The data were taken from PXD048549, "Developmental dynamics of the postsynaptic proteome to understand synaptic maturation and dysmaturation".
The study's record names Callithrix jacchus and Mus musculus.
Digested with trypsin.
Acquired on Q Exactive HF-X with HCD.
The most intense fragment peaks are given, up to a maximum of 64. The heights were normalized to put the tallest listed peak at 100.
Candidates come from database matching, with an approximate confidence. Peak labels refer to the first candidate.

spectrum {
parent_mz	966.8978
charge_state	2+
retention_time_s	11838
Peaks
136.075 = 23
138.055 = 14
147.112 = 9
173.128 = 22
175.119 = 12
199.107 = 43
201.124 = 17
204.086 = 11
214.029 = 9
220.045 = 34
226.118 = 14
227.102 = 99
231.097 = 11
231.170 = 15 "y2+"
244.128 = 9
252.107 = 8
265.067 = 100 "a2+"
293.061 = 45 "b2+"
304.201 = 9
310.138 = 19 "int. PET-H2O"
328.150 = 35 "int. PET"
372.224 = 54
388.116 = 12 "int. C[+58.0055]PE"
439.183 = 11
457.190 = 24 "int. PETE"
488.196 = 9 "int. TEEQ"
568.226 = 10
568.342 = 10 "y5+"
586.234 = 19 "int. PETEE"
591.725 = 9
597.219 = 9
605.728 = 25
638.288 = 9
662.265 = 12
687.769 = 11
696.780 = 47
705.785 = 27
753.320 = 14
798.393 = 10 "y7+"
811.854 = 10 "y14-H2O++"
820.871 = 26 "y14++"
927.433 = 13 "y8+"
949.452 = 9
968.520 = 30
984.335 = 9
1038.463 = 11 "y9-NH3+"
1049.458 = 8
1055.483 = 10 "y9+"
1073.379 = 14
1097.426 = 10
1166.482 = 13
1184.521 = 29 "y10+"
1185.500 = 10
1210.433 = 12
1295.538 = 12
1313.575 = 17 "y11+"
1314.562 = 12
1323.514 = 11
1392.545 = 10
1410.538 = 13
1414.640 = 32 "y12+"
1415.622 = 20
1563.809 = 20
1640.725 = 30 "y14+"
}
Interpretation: MC[+58.0055]PETEEQEDDHLSIV, probability 99%
Modifications: carboxymethylation on C2
Elemental formula: C78H121N19O34S2
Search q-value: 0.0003
Measured neutral mass: 1931.781 Da
Termini: one end was not made by the enzyme
Residues the ladder does not order: M1-C2, P3-E4, H12-S14, I15-V16